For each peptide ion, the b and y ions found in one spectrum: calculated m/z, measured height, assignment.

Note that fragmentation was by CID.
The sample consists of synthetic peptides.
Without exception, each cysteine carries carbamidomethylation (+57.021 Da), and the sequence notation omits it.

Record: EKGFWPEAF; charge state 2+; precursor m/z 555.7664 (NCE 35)
[166.086,8] y1
[231.621,2] b4++
[237.123,5] y2
[373.187,2] b6++
[462.235,6] b4
[463.219,100] y4
[473.227,36] b8++
[648.314,21] b5
[649.298,39] y5
[853.388,2] y7
[874.409,6] b7
[945.446,12] b8

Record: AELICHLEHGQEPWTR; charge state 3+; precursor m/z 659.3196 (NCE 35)
[201.087,9] b2
[276.167,2] y2
[314.171,14] b3
[427.255,6] b4
[462.246,1] y3
[505.744,12] y8++
[552.269,11] b9++
[559.299,37] y4
[570.265,5] y9++
[580.779,12] b10++
[587.286,4] b5
[626.807,7] y10++
[644.809,17] b11++
[688.341,11] y5
[695.337,35] y11++
[709.330,29] b12++
[724.345,5] b6
[757.856,7] b13++
[775.352,100] y12++
[816.400,8] y6
[831.894,73] y13++
[837.429,4] b7
[850.896,4] b14++
[873.421,18] y7
[888.436,85] y14++
[901.420,3] b15++
[952.957,3] y15++
[966.471,10] b8
[1010.480,5] y8
[1139.523,2] y9
[1252.607,2] y10

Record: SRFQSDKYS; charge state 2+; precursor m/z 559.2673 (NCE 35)
[244.140,3] b2
[269.113,11] y2
[391.209,2] b3
[397.208,9] y3
[425.214,3] b7++
[506.746,100] b8++
[512.235,2] y4
[515.751,6] y8++
[519.267,17] b4
[599.267,2] y5
[606.299,6] b5
[721.326,29] b6
[849.421,40] b7
[874.394,2] y7

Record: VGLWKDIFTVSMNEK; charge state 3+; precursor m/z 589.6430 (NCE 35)
[270.181,3] b3
[304.639,2] y5++
[354.173,11] y6++
[390.198,7] y3
[404.697,20] y7++
[406.737,3] b7++
[456.261,11] b4
[478.231,11] y8++
[480.271,28] b8++
[521.239,41] y4
[530.795,29] b9++
[534.773,2] y9++
[580.329,50] b10++
[608.271,100] y5
[623.845,21] b11++
[656.334,5] y11++
[689.365,2] b12++
[699.382,9] b6
[707.339,33] y6
[746.387,4] b13++
[749.374,15] y12++
[805.916,28] y13++
[808.387,26] y7
[810.908,5] b14++
[812.466,13] b7
[834.427,13] y14++
[955.455,2] y8
[959.535,16] b8
[1060.583,10] b9

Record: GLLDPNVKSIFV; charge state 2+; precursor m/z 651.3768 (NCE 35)
[265.155,58] y2
[284.197,8] b3
[378.239,1] y3
[399.224,27] b4
[452.269,15] y8++
[465.271,2] y4
[496.277,2] b5
[509.782,5] y9++
[519.303,7] b10++
[566.324,27] y10++
[592.837,34] b11++
[593.366,35] y5
[610.320,3] b6
[622.866,7] y11++
[692.434,3] y6
[709.388,16] b7
[806.477,2] y7
[837.483,5] b8
[903.530,65] y8
[924.515,3] b9
[1018.557,24] y9
[1037.599,100] b10
[1131.641,3] y10
[1184.667,4] b11

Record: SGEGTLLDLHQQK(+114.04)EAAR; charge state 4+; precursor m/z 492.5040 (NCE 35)
[145.061,4] b2
[175.119,1] y1
[246.156,2] y2
[274.103,6] b3
[317.193,5] y3
[344.690,4] y5++
[398.883,24] y9+++
[408.720,2] y6++
[432.173,1] b5
[437.225,10] y10+++
[446.236,7] y4
[472.749,36] y7++
[474.920,20] y11+++
[507.927,1] b13+++
[512.615,14] y12+++
[541.279,6] y8++
[545.257,7] b6
[546.297,8] y13+++
[550.941,4] b14+++
[565.304,100] y14+++
[597.821,12] y9++
[608.318,43] y15+++
[627.326,26] y16+++
[640.318,3] b12++
[655.334,35] y10++
[658.341,2] b7
[688.374,1] y5
[711.876,23] y11++
[768.418,7] y12++
[773.368,3] b8
[847.453,3] y14++

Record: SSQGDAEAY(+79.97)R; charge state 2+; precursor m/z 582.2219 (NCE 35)
[175.071,22] b2
[303.130,16] b3
[360.151,15] b4
[402.650,21] y6++
[418.149,34] y2
[431.161,5] y7++
[475.178,39] b5
[489.186,93] y3
[538.706,68] y9++
[546.215,41] b6
[618.228,29] y4
[675.258,26] b7
[689.265,47] y5
[746.295,17] b8
[804.292,40] y6
[861.314,100] y7
[989.325,22] b9

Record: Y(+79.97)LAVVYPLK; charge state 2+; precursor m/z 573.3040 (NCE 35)
[357.121,52] b2
[428.158,41] b3
[520.313,85] y4
[527.227,68] b4
[619.381,100] y5
[626.295,70] b5
[718.450,48] y6
[789.487,74] y7
[999.495,5] b8

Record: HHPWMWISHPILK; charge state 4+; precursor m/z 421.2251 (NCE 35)
[147.113,1] y1
[235.670,5] y4++
[260.197,1] y2
[275.125,23] b2
[279.632,10] b4++
[304.200,1] y5++
[330.159,2] b7+++
[331.868,3] y8+++
[345.152,5] b5++
[347.716,3] y6++
[373.281,1] y3
[375.548,4] y9+++
[404.258,6] y7++
[404.855,8] b9+++
[438.192,3] b6++
[470.334,100] y4
[474.901,1] b11+++
[494.734,1] b7++
[497.298,12] y8++
[512.596,2] b12+++
[538.250,2] b8++
[558.257,6] b4
[562.818,17] y9++
[606.780,1] b9++
[607.393,3] y5
[655.858,3] y10++
[689.298,3] b5
[694.425,6] y6
[711.848,4] b11++
[807.509,2] y7

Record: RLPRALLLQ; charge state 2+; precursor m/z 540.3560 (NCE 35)
[260.160,20] y2
[262.177,10] b4++
[270.192,7] b2
[297.695,5] b5++
[354.237,13] b6++
[367.245,4] b3
[373.245,2] y3
[410.779,49] b7++
[467.321,100] b8++
[486.329,1] y4
[523.346,31] b4
[557.366,2] y5
[594.383,2] b5
[707.468,2] b6
[713.467,2] y6
[810.520,48] y7
[820.552,5] b7
[923.604,26] y8
[933.636,11] b8

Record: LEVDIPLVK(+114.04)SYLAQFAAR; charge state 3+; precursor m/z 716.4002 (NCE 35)
[232.634,1] y4++
[243.134,24] b2
[246.156,4] y2
[296.664,3] y5++
[317.193,8] y3
[342.202,8] b3
[388.724,2] y7++
[457.229,12] b4
[464.262,25] y4
[470.256,7] y8++
[513.772,5] y9++
[561.332,3] b9++
[570.313,30] b5
[592.320,24] y5
[604.848,5] b10++
[634.841,18] y10++
[663.357,33] y6
[667.366,3] b6
[684.375,16] y11++
[686.380,7] b11++
[740.917,4] y12++
[742.922,3] b12++
[776.441,25] y7
[778.440,5] b13++
[780.450,9] b7
[789.444,73] y13++
[842.469,5] b14++
[845.986,26] y14++
[879.519,12] b8
[903.499,52] y15++
[939.505,6] y8
[951.522,9] b16++
[953.033,100] y16++
[987.041,9] b17++
[1017.555,10] y17++
[1026.537,5] y9
[1121.656,1] b9
[1268.675,2] y10

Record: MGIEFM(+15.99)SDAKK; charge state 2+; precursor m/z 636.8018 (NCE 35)
[189.069,8] b2
[274.656,4] y5++
[275.208,4] y2
[302.153,25] b3
[346.245,21] y3
[431.196,21] b4
[461.272,8] y4
[486.229,17] y8++
[542.771,62] y9++
[548.304,54] y5
[571.282,79] y10++
[578.264,17] b5
[695.339,33] y6
[725.300,8] b6
[842.408,100] y7
[927.359,25] b8
[971.450,83] y8
[998.396,12] b9
[1084.534,4] y9
[1126.491,29] b10
[1141.556,17] y10

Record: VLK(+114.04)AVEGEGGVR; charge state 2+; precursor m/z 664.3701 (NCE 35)
[213.160,1] b2
[274.187,1] y2
[331.209,3] y3
[388.230,19] y4
[437.225,4] y9++
[455.298,61] b3
[517.273,6] y5
[526.335,20] b4
[527.780,3] b10++
[558.294,93] y10++
[574.294,45] y6
[614.836,22] y11++
[625.403,26] b5
[703.337,53] y7
[754.446,20] b6
[802.405,49] y8
[811.467,3] b7
[873.442,100] y9
[940.510,10] b8
[997.531,2] b9
[1054.553,1] b10
[1115.580,12] y10
[1153.621,5] b11